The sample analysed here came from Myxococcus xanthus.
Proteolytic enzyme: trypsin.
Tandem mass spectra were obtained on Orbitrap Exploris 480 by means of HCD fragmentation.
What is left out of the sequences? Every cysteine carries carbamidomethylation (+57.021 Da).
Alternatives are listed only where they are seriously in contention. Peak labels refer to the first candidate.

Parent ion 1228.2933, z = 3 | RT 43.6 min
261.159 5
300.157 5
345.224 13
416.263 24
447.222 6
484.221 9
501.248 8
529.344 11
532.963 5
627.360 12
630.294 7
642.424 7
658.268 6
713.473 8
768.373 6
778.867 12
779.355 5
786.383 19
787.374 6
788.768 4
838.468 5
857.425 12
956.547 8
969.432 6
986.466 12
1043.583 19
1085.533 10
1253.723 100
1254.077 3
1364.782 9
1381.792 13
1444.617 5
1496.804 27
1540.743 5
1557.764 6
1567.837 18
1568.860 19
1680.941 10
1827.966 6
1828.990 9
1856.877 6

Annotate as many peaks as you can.
261.159 int(LF); 300.157 int(IEG); 345.224 y(3); 416.263 y(4); 447.222 int(GELF); 484.221 b(4)-17; 501.248 b(4); 529.344 y(5); 627.360 y(12)^2+; 630.294 b(5); 642.424 y(6); 713.473 y(7); 768.373 b(7)-18; 786.383 b(7); 857.425 b(8); 956.547 y(9); 969.432 b(9)-17; 986.466 b(9); 1043.583 y(10); 1085.533 b(10); 1253.723 y(12); 1381.792 y(13); 1496.804 y(14); 1567.837 y(15); 1680.941 y(16); 1827.966 y(17)

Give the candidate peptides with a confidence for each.
QQMIEGVAEVDDQLGELFLADQPISNEALIAAVR (0.99)

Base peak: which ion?
m/z 1253.723, ion y(12), the last 12 residues (PISNEALIAAVR), charge 1+.

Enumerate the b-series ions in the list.
b4, b5, b7, b8, b9 and b10.

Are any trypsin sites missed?
No.

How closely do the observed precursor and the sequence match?
From the calculated m/z, 1228.2926, an error of +0.6 ppm follows.